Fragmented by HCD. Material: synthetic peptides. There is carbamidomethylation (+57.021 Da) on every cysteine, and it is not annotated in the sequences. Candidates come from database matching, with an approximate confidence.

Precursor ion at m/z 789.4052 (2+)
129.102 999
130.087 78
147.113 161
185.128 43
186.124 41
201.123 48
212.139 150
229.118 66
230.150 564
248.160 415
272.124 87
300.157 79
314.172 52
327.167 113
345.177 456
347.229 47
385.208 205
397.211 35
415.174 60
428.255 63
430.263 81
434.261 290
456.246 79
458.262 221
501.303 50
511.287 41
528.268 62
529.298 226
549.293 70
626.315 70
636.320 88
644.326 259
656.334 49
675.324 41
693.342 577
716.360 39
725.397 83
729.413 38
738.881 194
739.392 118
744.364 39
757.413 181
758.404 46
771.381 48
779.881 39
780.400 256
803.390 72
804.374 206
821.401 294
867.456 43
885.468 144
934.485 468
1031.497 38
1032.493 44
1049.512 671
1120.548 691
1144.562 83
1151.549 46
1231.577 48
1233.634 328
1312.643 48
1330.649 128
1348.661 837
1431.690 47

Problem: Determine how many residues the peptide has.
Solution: 15 amino acid residues.

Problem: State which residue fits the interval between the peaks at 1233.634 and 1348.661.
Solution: With a residue mass of 115.027, aspartate (D) matches the gap of 115.027.

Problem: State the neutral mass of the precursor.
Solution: 1576.796 Da. Working: subtract the proton mass 1.00728 from the m/z, then multiply by 2.

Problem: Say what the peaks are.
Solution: 129.102 [y1-H2O] | 130.087 [y1-NH3] | 147.113 [y1] | 185.128 [internal LA] | 201.123 [internal VT] | 212.139 [b2-H2O] | 229.118 [internal DL] | 230.150 [b2] | 248.160 [y2] | 300.157 [internal DLA] | 327.167 [b3-H2O] | 345.177 [b3] | 347.229 [y3] | 430.263 [a4] | 434.261 [y4] | 458.262 [b4] | 501.303 [a5] | 511.287 [b5-H2O] | 529.298 [b5] | 549.293 [y5] | 626.315 [b6-H2O] | 636.320 [y6] | 644.326 [b6] | 693.342 [y7] | 729.413 [a7] | 738.881 [y14 2+] | 739.392 [b7-H2O] | 757.413 [b7] | 780.400 [precursor-H2O 2+] | 803.390 [y8-H2O] | 804.374 [y8-NH3] | 821.401 [y8] | 867.456 [b8-H2O] | 885.468 [b8] | 934.485 [y9] | 1031.497 [y10-H2O] | 1032.493 [y10-NH3] | 1049.512 [y10] | 1120.548 [y11] | 1231.577 [b12] | 1233.634 [y12] | 1312.643 [b13-H2O] | 1330.649 [b13] | 1348.661 [y13] | 1431.690 [b14]

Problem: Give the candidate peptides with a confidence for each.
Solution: TKDLADLQGSDSVTK
Certainty: 0.99

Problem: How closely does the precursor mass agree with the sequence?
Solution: The m/z calculates to 789.4045, so the error is +0.9 ppm.

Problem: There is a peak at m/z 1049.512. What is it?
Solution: m/z 1049.512 is labelled y10, which refers to the last 10 residues (DLQGSDSVTK), charge 1+.

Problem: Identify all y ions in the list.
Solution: y1, y2, y3, y4, y5, y6, y7, y8, y9, y10, y11, y12, y13 and y14.